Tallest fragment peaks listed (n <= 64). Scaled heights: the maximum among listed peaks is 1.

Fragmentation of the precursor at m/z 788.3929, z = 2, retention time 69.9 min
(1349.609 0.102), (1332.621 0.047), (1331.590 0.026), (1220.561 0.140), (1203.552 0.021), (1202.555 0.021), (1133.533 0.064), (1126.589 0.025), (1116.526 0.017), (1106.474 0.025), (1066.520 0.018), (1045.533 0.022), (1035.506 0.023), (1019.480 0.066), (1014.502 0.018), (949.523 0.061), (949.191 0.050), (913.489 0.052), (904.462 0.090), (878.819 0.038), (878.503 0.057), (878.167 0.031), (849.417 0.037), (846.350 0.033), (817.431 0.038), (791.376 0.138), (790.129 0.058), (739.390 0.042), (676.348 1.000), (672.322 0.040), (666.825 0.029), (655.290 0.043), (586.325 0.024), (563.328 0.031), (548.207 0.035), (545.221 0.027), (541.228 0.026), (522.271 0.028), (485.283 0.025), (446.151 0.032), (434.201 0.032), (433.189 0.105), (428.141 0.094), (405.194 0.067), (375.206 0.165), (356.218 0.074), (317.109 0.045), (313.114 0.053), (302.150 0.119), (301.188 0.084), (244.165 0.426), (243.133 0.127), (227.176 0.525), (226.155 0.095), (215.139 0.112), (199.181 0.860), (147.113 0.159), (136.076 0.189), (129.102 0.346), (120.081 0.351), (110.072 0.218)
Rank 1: LLESNDLDPGFMPK
Match probability: 0.99
Modified residues: none
Chemical formula: C70H110N16O23S
Matched intensity: 77%
Cleavages seen: 11 of 13
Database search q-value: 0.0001
From protein: Histone-lysine N-methyltransferase, H3 lysine-36 specific (Nsd1, O88491)
Location: 1310-1323
Organism: Mus musculus
Order taken from the database: P9-G10
Assigned peaks: {"immonium F": 120.081, "y1-H2O": 129.102, "y1": 147.113, "a2": 199.181, "internal-LE-CO": 215.139, "y2-H2O": 226.155, "b2": 227.176, "internal-LE": 243.133, "y2": 244.165, "internal-PGF": 302.150, "internal-SND": 317.109, "b3": 356.218, "y3": 375.206, "internal-PGFM": 433.189, "internal-ESND": 446.151, "y4": 522.271, "b6-NH3": 655.290, "b6": 672.322, "y6": 676.348, "y7": 791.376, "y8": 904.462, "y9": 1019.480, "y10": 1133.533, "y11-H2O": 1202.555, "y11-H2O isotope": 1203.552, "y11": 1220.561, "y12-H2O": 1331.590, "b12": 1332.621, "y12": 1349.609}

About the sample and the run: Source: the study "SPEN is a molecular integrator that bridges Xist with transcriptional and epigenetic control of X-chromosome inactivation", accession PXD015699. Sample: Mus musculus. Nuclear extracts from 50 million cells, sonication and Benzonase digestion, overnight GFP-trap magnetic agarose immunoprecipitation, five washes. Conditions of this sample: material: nuclear extract; extract: GFP-trap immunoprecipitate. The proteins underwent trypsin digestion. The measurements used Q Exactive HF-X as the mass spectrometer and HCD for fragmentation.